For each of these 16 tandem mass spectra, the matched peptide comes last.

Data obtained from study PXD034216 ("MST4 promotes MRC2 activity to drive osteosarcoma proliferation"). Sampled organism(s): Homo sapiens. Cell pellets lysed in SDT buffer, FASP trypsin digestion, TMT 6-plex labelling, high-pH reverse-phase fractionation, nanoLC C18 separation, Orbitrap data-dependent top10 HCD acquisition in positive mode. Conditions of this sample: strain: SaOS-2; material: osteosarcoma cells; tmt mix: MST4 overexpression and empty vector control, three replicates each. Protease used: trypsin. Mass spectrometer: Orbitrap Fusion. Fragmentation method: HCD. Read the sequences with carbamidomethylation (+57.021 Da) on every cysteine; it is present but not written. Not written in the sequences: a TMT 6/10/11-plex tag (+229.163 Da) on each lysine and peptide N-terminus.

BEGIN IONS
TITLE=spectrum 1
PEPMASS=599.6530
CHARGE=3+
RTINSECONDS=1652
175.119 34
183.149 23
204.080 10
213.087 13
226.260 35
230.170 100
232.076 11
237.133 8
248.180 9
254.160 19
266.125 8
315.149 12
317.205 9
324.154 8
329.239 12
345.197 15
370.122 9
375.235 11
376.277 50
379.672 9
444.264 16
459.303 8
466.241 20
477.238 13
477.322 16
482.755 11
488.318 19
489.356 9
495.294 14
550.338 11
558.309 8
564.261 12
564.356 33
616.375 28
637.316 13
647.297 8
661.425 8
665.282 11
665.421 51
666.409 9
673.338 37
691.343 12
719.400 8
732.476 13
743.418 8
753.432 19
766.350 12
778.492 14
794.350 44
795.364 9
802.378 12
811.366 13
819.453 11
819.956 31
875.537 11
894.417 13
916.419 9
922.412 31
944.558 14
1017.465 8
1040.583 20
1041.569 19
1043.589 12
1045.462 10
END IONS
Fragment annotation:
m/z 376.277: y1
m/z 477.322: y2
m/z 564.356: y3
m/z 778.492: y5
m/z 875.537: y6
m/z 317.205: b1
m/z 477.238: b2
m/z 564.261: b3
m/z 794.350: b5
m/z 922.412: b6
m/z 558.309: y8-NH3++
m/z 647.297: b4-H2O
m/z 894.417: a6
m/z 230.170: cleaved tag
Shortlist:
1. SCSTEQPLTSTK	99%
PTMs: only the fixed ones
Precursor mass error: -1.1 ppm
Observed mass: 1795.937 Da

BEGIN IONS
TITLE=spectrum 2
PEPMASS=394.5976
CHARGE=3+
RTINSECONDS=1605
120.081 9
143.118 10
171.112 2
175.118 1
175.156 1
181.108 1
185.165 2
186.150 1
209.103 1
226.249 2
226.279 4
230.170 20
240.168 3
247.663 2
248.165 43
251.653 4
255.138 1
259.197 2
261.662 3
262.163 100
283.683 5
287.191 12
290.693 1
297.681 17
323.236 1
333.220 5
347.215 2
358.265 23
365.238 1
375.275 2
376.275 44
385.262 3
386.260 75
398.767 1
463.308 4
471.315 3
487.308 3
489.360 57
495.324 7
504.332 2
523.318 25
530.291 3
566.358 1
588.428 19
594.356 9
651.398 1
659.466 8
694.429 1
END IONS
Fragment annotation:
m/z 376.275: y1
m/z 489.360: y2
m/z 588.428: y3
m/z 659.466: y4
m/z 398.767: y5++
m/z 287.191: b1
m/z 386.260: b2
m/z 523.318: b3
m/z 262.163: b3++
m/z 594.356: b4
m/z 297.681: b4++
m/z 347.215: b5++
m/z 259.197: a1
m/z 358.265: a2
m/z 495.324: a3
m/z 566.358: a4
m/z 143.118: internal-AV-CO
m/z 171.112: internal-AV
m/z 181.108: internal-HA-CO
m/z 209.103: internal-HA
m/z 230.170: cleaved tag
Shortlist:
1. GVHAVLK	99%
PTMs: only the fixed ones
Precursor mass error: +1.0 ppm
Observed mass: 1180.771 Da

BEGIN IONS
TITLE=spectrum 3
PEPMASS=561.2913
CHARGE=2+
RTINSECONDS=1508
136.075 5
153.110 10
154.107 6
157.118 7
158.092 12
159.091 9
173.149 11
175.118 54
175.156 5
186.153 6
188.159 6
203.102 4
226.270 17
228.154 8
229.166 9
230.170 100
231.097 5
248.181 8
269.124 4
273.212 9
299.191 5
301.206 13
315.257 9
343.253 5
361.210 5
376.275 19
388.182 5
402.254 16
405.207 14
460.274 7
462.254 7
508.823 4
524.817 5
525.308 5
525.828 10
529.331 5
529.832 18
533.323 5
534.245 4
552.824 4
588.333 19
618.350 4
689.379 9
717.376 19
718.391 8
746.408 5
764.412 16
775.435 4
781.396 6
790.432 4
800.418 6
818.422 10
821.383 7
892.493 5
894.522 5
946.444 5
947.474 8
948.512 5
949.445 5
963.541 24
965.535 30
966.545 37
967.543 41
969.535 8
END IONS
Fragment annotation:
m/z 175.118: y1
m/z 405.207: y3
m/z 534.245: y4
m/z 821.383: y6
m/z 301.206: b1
m/z 402.254: b2
m/z 588.333: b3
m/z 717.376: b4
m/z 818.422: b5
m/z 947.474: b6
m/z 158.092: y1-NH3
m/z 388.182: y3-NH3
m/z 800.418: b5-H2O
m/z 273.212: a1
m/z 689.379: a4
m/z 790.432: a5
m/z 159.091: Imm-W
m/z 230.170: cleaved tag
Shortlist:
1. ATWETER	99%
PTMs: only the fixed ones
Precursor mass error: -3.1 ppm
Observed mass: 1120.568 Da

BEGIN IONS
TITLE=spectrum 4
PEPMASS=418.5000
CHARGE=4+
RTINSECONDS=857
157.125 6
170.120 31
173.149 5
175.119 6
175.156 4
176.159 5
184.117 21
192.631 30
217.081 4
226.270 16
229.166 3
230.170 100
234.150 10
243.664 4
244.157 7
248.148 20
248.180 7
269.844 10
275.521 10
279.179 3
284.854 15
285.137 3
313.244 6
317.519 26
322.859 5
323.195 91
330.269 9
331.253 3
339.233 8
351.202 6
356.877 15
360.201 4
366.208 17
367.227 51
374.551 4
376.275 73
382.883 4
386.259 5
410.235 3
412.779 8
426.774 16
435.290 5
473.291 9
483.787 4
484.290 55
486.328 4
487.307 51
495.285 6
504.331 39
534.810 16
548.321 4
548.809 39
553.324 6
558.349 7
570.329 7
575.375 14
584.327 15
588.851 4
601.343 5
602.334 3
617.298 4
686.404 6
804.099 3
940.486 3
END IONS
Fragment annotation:
m/z 376.275: y1
m/z 504.331: y2
m/z 588.851: y6++
m/z 367.227: b1
m/z 184.117: b1++
m/z 495.285: b2
m/z 248.148: b2++
m/z 426.774: b3++
m/z 284.854: b3+++
m/z 484.290: b4++
m/z 323.195: b4+++
m/z 548.809: b5++
m/z 366.208: b5+++
m/z 584.327: b6++
m/z 487.307: y2-NH3
m/z 244.157: y2-NH3++
m/z 686.404: y4-H2O
m/z 339.233: a1
m/z 473.291: internal-KD
m/z 602.334: internal-KDE
m/z 230.170: cleaved tag
Shortlist:
1. HQKDEAQK	99%
PTMs: only the fixed ones
Precursor mass error: -0.7 ppm
Observed mass: 1669.971 Da

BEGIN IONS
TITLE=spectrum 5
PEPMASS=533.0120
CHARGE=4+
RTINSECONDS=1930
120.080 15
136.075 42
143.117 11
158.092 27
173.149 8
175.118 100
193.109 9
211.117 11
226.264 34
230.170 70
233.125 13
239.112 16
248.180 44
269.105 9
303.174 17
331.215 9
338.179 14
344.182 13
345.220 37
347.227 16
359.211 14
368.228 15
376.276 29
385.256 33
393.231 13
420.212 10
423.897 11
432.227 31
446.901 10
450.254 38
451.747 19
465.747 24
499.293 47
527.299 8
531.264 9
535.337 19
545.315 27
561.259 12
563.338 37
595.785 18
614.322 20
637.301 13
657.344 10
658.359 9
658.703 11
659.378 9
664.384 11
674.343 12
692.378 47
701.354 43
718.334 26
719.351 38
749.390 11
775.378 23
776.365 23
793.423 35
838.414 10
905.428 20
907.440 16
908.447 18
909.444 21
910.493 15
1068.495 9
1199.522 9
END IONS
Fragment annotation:
m/z 175.118: y1
m/z 385.256: y3
m/z 499.293: y4
m/z 614.322: y5
m/z 701.354: y6
m/z 838.414: y7
m/z 1068.495: y9
m/z 393.231: b1
m/z 450.254: b2
m/z 563.338: b3
m/z 692.378: b4
m/z 793.423: b5
m/z 465.747: b6++
m/z 531.264: b7++
m/z 595.785: b8++
m/z 158.092: y1-NH3
m/z 368.228: y3-NH3
m/z 637.301: b9-H2O++
m/z 535.337: a3
m/z 664.384: a4
m/z 211.117: internal-TH-CO
m/z 239.112: internal-TH
m/z 269.105: internal-HM
m/z 344.182: internal-LET
m/z 136.075: Imm-Y
m/z 230.170: cleaved tag
Shortlist:
1. YGLETHMETHSDNPLR	99%
PTMs: only the fixed ones
Precursor mass error: -1.0 ppm
Observed mass: 2128.019 Da

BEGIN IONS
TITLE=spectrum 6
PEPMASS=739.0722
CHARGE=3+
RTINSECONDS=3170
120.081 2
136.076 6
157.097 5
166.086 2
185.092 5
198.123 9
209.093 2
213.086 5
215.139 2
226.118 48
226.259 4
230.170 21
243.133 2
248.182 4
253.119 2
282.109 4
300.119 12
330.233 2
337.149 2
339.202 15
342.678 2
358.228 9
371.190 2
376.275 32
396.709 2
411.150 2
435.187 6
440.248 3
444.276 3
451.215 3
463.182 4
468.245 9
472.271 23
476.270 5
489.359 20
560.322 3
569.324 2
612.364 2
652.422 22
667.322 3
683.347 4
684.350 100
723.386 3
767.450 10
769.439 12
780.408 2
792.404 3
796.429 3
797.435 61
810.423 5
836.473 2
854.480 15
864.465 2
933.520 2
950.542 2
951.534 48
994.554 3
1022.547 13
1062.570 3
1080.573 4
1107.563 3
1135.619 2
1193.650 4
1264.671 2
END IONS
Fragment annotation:
m/z 376.275: y1
m/z 489.359: y2
m/z 652.422: y3
m/z 767.450: y4
m/z 854.480: y5
m/z 951.534: y6
m/z 476.270: y6++
m/z 1080.573: y7
m/z 1193.650: y8
m/z 358.228: b1
m/z 472.271: b2
m/z 569.324: b3
m/z 684.350: b4
m/z 797.435: b5
m/z 1022.547: b7
m/z 1135.619: b8
m/z 1264.671: b9
m/z 836.473: y5-H2O
m/z 933.520: y6-H2O
m/z 1062.570: y7-H2O
m/z 667.322: b4-NH3
m/z 780.408: b5-NH3
m/z 330.233: a1
m/z 444.276: a2
m/z 769.439: a5
m/z 994.554: a7
m/z 157.097: internal-PS-CO
m/z 185.092: internal-PS
m/z 198.123: internal-PQ-CO
m/z 213.086: internal-PD
m/z 215.139: internal-LE-CO
m/z 226.118: internal-PQ
m/z 243.133: internal-LE
m/z 282.109: internal-PSD-H2O
m/z 300.119: internal-PSD
m/z 339.202: internal-IPQ
m/z 371.190: internal-QLE
m/z 463.182: internal-PSDY
m/z 468.245: internal-PQLE
m/z 136.076: Imm-Y
m/z 230.170: cleaved tag
Shortlist:
1. QNPDIPQLEPSDYLK	99%
PTMs: only the fixed ones
Precursor mass error: +0.4 ppm
Observed mass: 2214.195 Da

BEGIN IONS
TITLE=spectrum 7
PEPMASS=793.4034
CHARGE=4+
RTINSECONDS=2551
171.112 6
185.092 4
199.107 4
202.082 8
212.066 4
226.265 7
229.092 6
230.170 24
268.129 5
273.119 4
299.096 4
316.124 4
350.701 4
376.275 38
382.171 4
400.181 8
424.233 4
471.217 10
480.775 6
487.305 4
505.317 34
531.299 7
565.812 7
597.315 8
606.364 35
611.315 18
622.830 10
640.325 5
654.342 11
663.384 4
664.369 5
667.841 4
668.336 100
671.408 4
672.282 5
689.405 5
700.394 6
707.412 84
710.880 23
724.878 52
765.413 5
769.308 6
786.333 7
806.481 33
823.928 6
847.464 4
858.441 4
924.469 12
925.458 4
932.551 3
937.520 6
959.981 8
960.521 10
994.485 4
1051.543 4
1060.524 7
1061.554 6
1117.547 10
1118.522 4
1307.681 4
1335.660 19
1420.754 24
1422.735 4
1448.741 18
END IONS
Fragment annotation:
m/z 376.275: y1
m/z 505.317: y2
m/z 606.364: y3
m/z 707.412: y4
m/z 806.481: y5
m/z 937.520: y6
m/z 700.394: b4
m/z 350.701: b4++
m/z 847.464: b5
m/z 424.233: b5++
m/z 480.775: b6++
m/z 531.299: b7++
m/z 611.315: b8++
m/z 1335.660: b9
m/z 668.336: b9++
m/z 1448.741: b10
m/z 724.878: b10++
m/z 823.928: b12++
m/z 924.469: b14++
m/z 959.981: b15++
m/z 1060.524: b17++
m/z 1117.547: b18++
m/z 487.305: y2-H2O
m/z 689.405: y4-H2O
m/z 858.441: b13-H2O++
m/z 994.485: b16-H2O++
m/z 1420.754: a10
m/z 171.112: internal-PT-CO
m/z 199.107: internal-PT
m/z 202.082: internal-SN
m/z 229.092: internal-NN
m/z 273.119: internal-SNA
m/z 316.124: internal-SNN
m/z 400.181: internal-PTSN
m/z 471.217: internal-PTSNA
m/z 230.170: cleaved tag
Shortlist:
1. RNAEFLTCNIPTSNASNNMVTTEK	99%
PTMs: only the fixed ones
Precursor mass error: -1.8 ppm
Observed mass: 3169.584 Da

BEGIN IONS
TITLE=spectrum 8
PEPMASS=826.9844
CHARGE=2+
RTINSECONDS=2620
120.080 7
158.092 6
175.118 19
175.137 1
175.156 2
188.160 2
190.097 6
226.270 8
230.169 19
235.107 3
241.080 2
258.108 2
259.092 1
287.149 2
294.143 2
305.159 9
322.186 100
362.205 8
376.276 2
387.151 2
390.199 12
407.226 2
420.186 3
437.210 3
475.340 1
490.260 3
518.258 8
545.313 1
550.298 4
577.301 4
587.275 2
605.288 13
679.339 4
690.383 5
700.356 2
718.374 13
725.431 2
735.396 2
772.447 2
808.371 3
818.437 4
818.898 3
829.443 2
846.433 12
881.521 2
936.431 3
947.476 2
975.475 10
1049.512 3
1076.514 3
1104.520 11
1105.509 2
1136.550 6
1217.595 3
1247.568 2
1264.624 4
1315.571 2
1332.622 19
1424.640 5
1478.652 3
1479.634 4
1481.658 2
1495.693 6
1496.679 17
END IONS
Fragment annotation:
m/z 376.276: y1
m/z 475.340: y2
m/z 725.431: y4
m/z 881.521: y6
m/z 545.313: b3
m/z 772.447: b5
m/z 230.169: cleaved tag
Shortlist:
1. SVENLGVSYVK	90%
PTMs: only the fixed ones
Precursor mass error: -0.5 ppm
Observed mass: 1651.954 Da

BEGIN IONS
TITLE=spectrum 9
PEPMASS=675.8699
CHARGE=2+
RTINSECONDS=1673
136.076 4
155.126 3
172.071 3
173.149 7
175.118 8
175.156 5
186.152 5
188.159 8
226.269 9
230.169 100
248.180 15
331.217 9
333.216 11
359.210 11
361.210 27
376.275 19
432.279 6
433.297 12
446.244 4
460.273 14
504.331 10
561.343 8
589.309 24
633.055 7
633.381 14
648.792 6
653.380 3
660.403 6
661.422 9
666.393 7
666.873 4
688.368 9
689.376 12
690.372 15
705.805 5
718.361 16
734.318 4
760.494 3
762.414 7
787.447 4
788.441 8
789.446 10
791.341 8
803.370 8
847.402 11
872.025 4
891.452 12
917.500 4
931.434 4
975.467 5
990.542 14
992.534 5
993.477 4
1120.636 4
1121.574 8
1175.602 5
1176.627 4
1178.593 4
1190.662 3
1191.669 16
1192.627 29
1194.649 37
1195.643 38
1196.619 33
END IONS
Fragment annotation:
m/z 376.275: y1
m/z 504.331: y2
m/z 633.381: y3
m/z 762.414: y4
m/z 891.452: y5
m/z 361.210: b1
m/z 460.273: b2
m/z 718.361: b4
m/z 847.402: b5
m/z 975.467: b6
m/z 333.216: a1
m/z 432.279: a2
m/z 230.169: cleaved tag
Shortlist:
1. MVEEEQK	99%
PTMs: only the fixed ones
Precursor mass error: -1.0 ppm
Observed mass: 1349.725 Da

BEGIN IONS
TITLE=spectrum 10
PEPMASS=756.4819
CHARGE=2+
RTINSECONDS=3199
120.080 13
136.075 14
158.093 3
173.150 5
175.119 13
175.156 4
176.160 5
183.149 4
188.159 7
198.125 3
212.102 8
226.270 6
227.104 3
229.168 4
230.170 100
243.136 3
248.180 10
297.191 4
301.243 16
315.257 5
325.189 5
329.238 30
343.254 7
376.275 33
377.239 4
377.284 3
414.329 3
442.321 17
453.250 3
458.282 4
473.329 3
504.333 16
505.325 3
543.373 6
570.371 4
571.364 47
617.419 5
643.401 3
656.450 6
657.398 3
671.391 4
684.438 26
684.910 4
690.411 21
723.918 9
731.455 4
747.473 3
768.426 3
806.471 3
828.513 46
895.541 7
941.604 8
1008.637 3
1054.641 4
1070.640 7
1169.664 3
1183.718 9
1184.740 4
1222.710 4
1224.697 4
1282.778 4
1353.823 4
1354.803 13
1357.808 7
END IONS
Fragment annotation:
m/z 376.275: y1
m/z 504.333: y2
m/z 617.419: y3
m/z 731.455: y4
m/z 828.513: y5
m/z 941.604: y6
m/z 1070.640: y7
m/z 1183.718: y8
m/z 329.238: b1
m/z 442.321: b2
m/z 571.364: b3
m/z 684.438: b4
m/z 895.541: b6
m/z 1008.637: b7
m/z 301.243: a1
m/z 414.329: a2
m/z 543.373: a3
m/z 656.450: a4
m/z 747.473: precursor-H2O++
m/z 212.102: internal-PN
m/z 243.136: internal-IE
m/z 325.189: internal-LPN
m/z 230.170: cleaved tag
Shortlist:
1. VIELPNIQK	99%
PTMs: only the fixed ones
Precursor mass error: +0.3 ppm
Observed mass: 1510.949 Da

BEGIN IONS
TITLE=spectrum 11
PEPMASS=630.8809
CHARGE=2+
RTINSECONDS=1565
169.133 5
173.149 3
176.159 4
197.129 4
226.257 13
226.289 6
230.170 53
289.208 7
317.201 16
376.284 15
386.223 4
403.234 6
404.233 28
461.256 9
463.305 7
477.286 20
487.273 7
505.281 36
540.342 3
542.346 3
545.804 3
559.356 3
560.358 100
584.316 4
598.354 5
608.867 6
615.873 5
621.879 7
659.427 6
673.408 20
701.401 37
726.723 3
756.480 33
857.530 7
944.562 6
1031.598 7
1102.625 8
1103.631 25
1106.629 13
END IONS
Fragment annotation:
m/z 463.305: y2
m/z 560.358: y3
m/z 659.427: y4
m/z 756.480: y5
m/z 857.530: y6
m/z 944.562: y7
m/z 317.201: b1
m/z 404.233: b2
m/z 505.281: b3
m/z 701.401: b5
m/z 542.346: y3-H2O
m/z 386.223: b2-H2O
m/z 487.273: b3-H2O
m/z 584.316: b4-H2O
m/z 289.208: a1
m/z 477.286: a3
m/z 673.408: a5
m/z 621.879: precursor-H2O++
m/z 169.133: internal-PV-CO
m/z 197.129: internal-PV
m/z 230.170: cleaved tag
Shortlist:
1. SSTPVPSK	99%
PTMs: only the fixed ones
Precursor mass error: -1.5 ppm
Observed mass: 1259.747 Da

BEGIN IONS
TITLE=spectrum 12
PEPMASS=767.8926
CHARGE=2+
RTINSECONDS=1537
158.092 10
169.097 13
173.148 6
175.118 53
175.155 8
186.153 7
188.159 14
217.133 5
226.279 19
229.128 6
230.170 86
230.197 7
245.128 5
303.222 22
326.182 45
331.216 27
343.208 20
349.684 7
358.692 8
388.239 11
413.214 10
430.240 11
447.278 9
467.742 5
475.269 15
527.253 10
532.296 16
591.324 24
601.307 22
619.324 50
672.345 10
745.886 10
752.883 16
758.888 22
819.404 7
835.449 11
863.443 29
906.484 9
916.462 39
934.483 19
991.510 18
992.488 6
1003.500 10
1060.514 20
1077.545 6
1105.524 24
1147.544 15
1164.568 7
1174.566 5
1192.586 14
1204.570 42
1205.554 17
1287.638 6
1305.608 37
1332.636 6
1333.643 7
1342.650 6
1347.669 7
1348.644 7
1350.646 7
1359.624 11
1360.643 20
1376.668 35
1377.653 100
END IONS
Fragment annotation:
m/z 175.118: y1
m/z 343.208: y3
m/z 430.240: y4
m/z 601.307: y6
m/z 672.345: y7
m/z 819.404: y8
m/z 916.462: y9
m/z 1003.500: y10
m/z 1060.514: y11
m/z 1147.544: y12
m/z 1204.570: y13
m/z 331.216: b1
m/z 388.239: b2
m/z 475.269: b3
m/z 532.296: b4
m/z 619.324: b5
m/z 863.443: b7
m/z 934.483: b8
m/z 991.510: b9
m/z 1192.586: b11
m/z 158.092: y1-NH3
m/z 229.128: y2-NH3
m/z 326.182: y3-NH3
m/z 413.214: y4-NH3
m/z 527.253: y5-NH3
m/z 1174.566: b11-H2O
m/z 1342.650: b13-H2O
m/z 303.222: a1
m/z 447.278: a3
m/z 835.449: a7
m/z 906.484: a8
m/z 758.888: precursor-H2O++
m/z 169.097: internal-PA
m/z 217.133: internal-PF-CO
m/z 245.128: internal-PF
m/z 230.170: cleaved tag
Shortlist:
1. TGSGSPFAGNSPAR	99%
PTMs: only the fixed ones
Precursor mass error: -2.1 ppm
Observed mass: 1533.771 Da

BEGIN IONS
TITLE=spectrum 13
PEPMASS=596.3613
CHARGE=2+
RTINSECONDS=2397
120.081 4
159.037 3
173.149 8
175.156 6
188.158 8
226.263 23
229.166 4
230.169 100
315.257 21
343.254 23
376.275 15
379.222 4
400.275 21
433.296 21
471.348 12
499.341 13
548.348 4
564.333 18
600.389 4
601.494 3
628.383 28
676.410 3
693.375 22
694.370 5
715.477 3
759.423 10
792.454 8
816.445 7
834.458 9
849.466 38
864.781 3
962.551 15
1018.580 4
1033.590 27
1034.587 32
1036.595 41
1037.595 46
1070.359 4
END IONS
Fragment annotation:
m/z 376.275: y1
m/z 433.296: y2
m/z 564.333: y3
m/z 693.375: y4
m/z 792.454: y5
m/z 849.466: y6
m/z 343.254: b1
m/z 400.275: b2
m/z 499.341: b3
m/z 628.383: b4
m/z 759.423: b5
m/z 816.445: b6
m/z 315.257: a1
m/z 471.348: a3
m/z 600.389: a4
m/z 230.169: cleaved tag
Shortlist:
1. LGVEMGK	99%
PTMs: only the fixed ones
Precursor mass error: -1.5 ppm
Observed mass: 1190.708 Da

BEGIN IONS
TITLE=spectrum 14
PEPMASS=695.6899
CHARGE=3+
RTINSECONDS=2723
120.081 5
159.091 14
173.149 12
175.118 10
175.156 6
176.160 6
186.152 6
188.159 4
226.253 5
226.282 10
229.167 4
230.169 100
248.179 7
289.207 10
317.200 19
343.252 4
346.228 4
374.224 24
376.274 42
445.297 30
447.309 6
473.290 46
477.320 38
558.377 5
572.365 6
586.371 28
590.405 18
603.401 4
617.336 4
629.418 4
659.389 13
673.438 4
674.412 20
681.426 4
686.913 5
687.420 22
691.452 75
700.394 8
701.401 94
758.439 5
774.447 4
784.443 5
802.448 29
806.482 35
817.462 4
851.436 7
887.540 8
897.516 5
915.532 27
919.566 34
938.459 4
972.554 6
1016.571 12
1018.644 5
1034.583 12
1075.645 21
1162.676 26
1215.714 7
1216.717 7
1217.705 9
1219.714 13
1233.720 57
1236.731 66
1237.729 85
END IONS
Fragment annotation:
m/z 175.118: y1
m/z 617.336: y5
m/z 851.436: y7
m/z 938.459: y8
m/z 343.252: b1
m/z 572.365: b3
m/z 659.389: b4
m/z 120.081: Imm-F
m/z 159.091: Imm-W
m/z 230.169: cleaved tag
Shortlist:
1. LTQSWSSQSSFNSLQR	90%
PTMs: only the fixed ones
Precursor mass error: -0.5 ppm
Observed mass: 2084.048 Da

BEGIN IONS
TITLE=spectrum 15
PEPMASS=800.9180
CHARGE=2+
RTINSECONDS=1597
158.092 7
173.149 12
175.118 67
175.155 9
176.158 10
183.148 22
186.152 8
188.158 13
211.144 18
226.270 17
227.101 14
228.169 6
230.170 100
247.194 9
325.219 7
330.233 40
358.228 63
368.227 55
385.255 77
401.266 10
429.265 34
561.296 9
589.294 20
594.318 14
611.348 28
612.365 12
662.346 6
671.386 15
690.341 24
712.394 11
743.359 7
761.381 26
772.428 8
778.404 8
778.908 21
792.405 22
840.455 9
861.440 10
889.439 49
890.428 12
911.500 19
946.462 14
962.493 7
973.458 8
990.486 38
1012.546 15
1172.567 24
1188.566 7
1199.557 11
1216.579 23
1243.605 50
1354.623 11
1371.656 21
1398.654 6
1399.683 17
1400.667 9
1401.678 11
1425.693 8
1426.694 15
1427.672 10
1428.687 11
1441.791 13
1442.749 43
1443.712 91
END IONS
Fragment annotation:
m/z 175.118: y1
m/z 385.255: y3
m/z 611.348: y5
m/z 712.394: y6
m/z 840.455: y7
m/z 911.500: y8
m/z 1012.546: y9
m/z 1172.567: y10
m/z 1243.605: y11
m/z 358.228: b1
m/z 429.265: b2
m/z 589.294: b3
m/z 690.341: b4
m/z 761.381: b5
m/z 889.439: b6
m/z 990.486: b7
m/z 1216.579: b9
m/z 158.092: y1-NH3
m/z 368.227: y3-NH3
m/z 594.318: y5-NH3
m/z 973.458: b7-NH3
m/z 1199.557: b9-NH3
m/z 330.233: a1
m/z 401.266: a2
m/z 561.296: a3
m/z 662.346: a4
m/z 861.440: a6
m/z 962.493: a7
m/z 792.405: precursor-NH3++
m/z 183.148: internal-PL-CO
m/z 211.144: internal-PL
m/z 227.101: internal-PE
m/z 230.170: cleaved tag
Shortlist:
1. QACTAQTPEPLR	99%
PTMs: only the fixed ones
Precursor mass error: -1.7 ppm
Observed mass: 1599.821 Da

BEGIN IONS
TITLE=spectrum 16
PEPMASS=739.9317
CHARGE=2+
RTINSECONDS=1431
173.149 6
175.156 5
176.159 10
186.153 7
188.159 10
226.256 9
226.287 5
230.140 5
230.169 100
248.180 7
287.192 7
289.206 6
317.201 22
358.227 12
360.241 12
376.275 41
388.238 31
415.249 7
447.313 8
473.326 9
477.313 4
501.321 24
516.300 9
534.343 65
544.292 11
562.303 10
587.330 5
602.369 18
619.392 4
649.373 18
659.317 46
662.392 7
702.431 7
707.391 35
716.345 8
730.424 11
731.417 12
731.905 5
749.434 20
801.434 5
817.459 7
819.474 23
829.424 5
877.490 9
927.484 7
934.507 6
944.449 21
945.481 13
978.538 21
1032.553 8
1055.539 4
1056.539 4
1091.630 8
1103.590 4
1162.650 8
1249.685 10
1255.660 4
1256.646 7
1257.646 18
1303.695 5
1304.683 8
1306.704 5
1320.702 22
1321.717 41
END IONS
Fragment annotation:
m/z 376.275: y1
m/z 447.313: y2
m/z 534.343: y3
m/z 749.434: y5
m/z 877.490: y6
m/z 978.538: y7
m/z 1091.630: y8
m/z 1162.650: y9
m/z 317.201: b1
m/z 388.238: b2
m/z 501.321: b3
m/z 602.369: b4
m/z 730.424: b5
m/z 817.459: b6
m/z 1032.553: b8
m/z 1103.590: b9
m/z 289.206: a1
m/z 360.241: a2
m/z 473.326: a3
m/z 702.431: a5
m/z 731.417: precursor-NH3++
m/z 230.169: cleaved tag
Shortlist:
1. SALTQSQSAK	99%
PTMs: only the fixed ones
Precursor mass error: -1.2 ppm
Observed mass: 1477.849 Da